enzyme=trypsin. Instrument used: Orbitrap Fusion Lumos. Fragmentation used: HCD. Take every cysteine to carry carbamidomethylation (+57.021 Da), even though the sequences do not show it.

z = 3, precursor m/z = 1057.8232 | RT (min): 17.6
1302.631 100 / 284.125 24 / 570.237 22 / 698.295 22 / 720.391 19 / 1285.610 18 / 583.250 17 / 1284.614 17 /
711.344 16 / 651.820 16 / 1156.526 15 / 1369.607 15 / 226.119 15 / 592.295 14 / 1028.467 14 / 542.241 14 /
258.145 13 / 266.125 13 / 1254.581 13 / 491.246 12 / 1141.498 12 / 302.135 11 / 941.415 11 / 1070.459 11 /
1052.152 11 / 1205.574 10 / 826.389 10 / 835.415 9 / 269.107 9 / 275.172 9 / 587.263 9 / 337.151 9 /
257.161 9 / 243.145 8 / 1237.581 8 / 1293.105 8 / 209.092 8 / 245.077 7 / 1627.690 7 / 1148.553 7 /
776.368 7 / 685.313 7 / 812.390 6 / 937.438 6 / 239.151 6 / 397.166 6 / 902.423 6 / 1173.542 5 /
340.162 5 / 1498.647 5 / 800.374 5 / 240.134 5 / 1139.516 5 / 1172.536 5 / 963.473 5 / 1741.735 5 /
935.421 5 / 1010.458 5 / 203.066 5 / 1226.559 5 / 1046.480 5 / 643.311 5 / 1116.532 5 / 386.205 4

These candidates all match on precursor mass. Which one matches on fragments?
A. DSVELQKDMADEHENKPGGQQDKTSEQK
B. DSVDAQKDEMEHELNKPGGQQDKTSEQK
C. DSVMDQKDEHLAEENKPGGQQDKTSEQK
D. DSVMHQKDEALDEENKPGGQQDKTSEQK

Best fit: D
The number of matched b and y ions is 18 for A, 16 for B, 20 for C and 27 for D.

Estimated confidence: confident
Interpreted peaks: 203.066: b2, 243.145: NK internal, 245.077: DE internal, 257.161: y2-H2O, 258.145: y2-NH3, 266.125: HQ internal, 269.107: MH internal, 275.172: y2, 284.125: b3-H2O, 302.135: b3, 340.162: PGGQ internal, 386.205: y3-H2O, 397.166: MHQ internal, 491.246: y4, 542.241: a5, 570.237: b5, 583.250: PGGQQD internal, 592.295: y5, 643.311: y12-NH3++, 651.820: y12++, 685.313: b12++, 698.295: b6, 720.391: y6, 826.389: b7, 835.415: y7, 935.421: b16++, 941.415: b8, 963.473: y8, 1052.152: precursor-NH3+++, 1070.459: b9, 1141.498: b10, 1148.553: y10, 1173.542: y21++, 1205.574: y11, 1237.581: y22++, 1254.581: b11, 1284.614: y12-H2O, 1285.610: y12-NH3, 1293.105: y23-NH3++, 1302.631: y12, 1369.607: b12, 1498.647: b13, 1627.690: b14, 1741.735: b15